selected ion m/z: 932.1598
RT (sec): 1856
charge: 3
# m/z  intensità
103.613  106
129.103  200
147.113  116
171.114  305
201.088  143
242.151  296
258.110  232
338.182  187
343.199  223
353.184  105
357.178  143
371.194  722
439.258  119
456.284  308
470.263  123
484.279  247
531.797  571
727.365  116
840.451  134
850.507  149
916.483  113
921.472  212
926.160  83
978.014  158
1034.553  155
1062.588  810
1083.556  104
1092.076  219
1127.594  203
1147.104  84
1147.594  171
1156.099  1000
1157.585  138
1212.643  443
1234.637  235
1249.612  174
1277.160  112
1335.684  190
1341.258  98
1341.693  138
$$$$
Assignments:
m/z 129.103: y1-H2O
m/z 147.113: y1
m/z 171.114: b2
m/z 201.088: int. AE
m/z 242.151: b3
m/z 258.110: int. GAE
m/z 343.199: a4
m/z 353.184: b4-H2O
m/z 357.178: int. LGAD
m/z 371.194: b4
m/z 456.284: y4-H2O
m/z 484.279: b5
m/z 531.797: y9++
m/z 727.365: b8
m/z 840.451: b9
m/z 850.507: y7
m/z 921.472: y16++
m/z 926.160: precursor-H2O+++
m/z 978.014: y17++
m/z 1034.553: y18++
m/z 1062.588: y9
m/z 1083.556: y19-NH3++
m/z 1092.076: y19++
m/z 1127.594: y20++
m/z 1147.104: y21-H2O++
m/z 1147.594: y21-NH3++
m/z 1156.099: y21++
m/z 1212.643: y22++
m/z 1234.637: y11
m/z 1277.160: y23++
m/z 1335.684: y12
Proposed peptide: LGAELGADIIKTNYTGDPDTFKEVVK
Conf.: 0.99
Molecular formula: C125H200N30O42
Backbone bonds with an ion: 14 of 25
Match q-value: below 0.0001
Protein: 2-amino-3,7-dideoxy-D-threo-hept-6-ulosonate synthase (aroA', Q6LZE3)
Order not shown by the fragments: L1-G2, K11-Y14, G16-D17, P18-D19, T20-V25

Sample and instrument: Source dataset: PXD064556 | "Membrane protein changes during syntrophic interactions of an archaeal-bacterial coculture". Organisms in this study: Nitratidesulfovibrio vulgaris str. Hildenborough and Methanococcus maripaludis S2. The sample: material: whole cells; medium: CCMA medium, anaerobic, 37 °C; time: stationary phase. Digestion enzyme: trypsin. MS instrument: Orbitrap Exploris 480 | fragmentation: HCD.